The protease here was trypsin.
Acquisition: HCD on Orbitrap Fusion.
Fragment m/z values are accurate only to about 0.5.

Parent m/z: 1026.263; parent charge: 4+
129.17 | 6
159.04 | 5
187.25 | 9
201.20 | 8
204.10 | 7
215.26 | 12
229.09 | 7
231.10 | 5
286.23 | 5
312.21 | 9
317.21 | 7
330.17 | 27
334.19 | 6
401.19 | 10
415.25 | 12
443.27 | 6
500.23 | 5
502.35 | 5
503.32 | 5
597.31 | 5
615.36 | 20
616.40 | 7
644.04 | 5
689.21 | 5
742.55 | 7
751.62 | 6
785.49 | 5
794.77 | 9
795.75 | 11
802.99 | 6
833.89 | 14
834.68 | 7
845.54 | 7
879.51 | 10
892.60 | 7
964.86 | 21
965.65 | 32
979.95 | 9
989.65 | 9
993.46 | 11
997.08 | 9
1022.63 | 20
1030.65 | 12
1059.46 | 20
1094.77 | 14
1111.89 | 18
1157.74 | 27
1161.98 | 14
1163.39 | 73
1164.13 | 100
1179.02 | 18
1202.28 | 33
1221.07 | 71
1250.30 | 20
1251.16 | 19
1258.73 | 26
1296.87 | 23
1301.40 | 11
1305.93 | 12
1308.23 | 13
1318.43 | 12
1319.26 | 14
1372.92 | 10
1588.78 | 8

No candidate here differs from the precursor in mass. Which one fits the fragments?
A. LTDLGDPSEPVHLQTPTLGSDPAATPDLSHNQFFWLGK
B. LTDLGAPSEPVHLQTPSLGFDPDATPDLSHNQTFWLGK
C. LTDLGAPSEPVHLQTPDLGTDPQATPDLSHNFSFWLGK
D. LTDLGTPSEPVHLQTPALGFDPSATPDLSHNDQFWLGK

Final answer: A, LTDLGDPSEPVHLQTPTLGSDPAATPDLSHNQFFWLGK. The b and y ion matches total 28 for A, 17 for B, 14 for C and 17 for D.

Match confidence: 99%
Interpreted peaks: [(129.17, "y1-18"), (159.04, "Imm-W"), (187.25, "a2 or y2-17"), (204.10, "y2"), (215.26, "b2"), (312.21, "b3-18"), (317.21, "y3"), (330.17, "b3"), (415.25, "a4"), (443.27, "b4"), (500.23, "b5"), (503.32, "y4"), (597.31, "b6-18"), (615.36, "b6"), (616.40, "b6 isotope"), (689.21, "y11^2"), (833.89, "y23^3"), (845.54, "y14^2"), (964.86, "y17^2"), (1022.63, "y18^2 or y8-17"), (1094.77, "y20^2"), (1163.39, "y32^3"), (1221.07, "y34^3"), (1250.30, "y23^2"), (1258.73, "y35^3"), (1296.87, "y36^3"), (1305.93, "b26^2"), (1588.78, "y13")]